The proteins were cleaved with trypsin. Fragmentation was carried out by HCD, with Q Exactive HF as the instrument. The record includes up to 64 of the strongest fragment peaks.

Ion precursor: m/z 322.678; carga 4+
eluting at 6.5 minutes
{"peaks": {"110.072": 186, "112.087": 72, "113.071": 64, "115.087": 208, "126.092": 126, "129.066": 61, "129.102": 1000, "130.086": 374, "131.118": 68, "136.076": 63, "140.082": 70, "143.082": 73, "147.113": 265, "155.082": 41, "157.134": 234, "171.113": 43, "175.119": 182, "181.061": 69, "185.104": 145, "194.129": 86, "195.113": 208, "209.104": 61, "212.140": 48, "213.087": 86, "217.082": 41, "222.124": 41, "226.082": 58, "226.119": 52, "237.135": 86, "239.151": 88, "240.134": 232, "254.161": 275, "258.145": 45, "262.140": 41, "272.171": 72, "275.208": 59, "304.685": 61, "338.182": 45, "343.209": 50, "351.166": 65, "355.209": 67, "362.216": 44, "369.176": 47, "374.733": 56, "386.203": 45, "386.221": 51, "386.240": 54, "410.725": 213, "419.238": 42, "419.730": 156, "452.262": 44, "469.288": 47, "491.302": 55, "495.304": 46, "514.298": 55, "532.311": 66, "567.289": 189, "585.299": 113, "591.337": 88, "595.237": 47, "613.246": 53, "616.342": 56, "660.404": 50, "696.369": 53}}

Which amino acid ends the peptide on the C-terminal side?
K = lysine.

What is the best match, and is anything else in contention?
AALQDEKEQKK (very high)

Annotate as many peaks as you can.
y1 +K at 147.113; y2 +K at 275.208; y4 +EQ at 532.311; y5 +K at 660.404; b2 +AA at 143.082; y1-H2O at 129.102; y1-NH3 at 130.086; y3-NH3 at 386.240; y4-H2O at 514.298; y4-NH3++ at 258.145; y6-H2O++ at 386.221; a2 at 115.087

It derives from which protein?
Cytochrome P450 4B1 (Cyp4b1, Q64462), residues 266 to 276.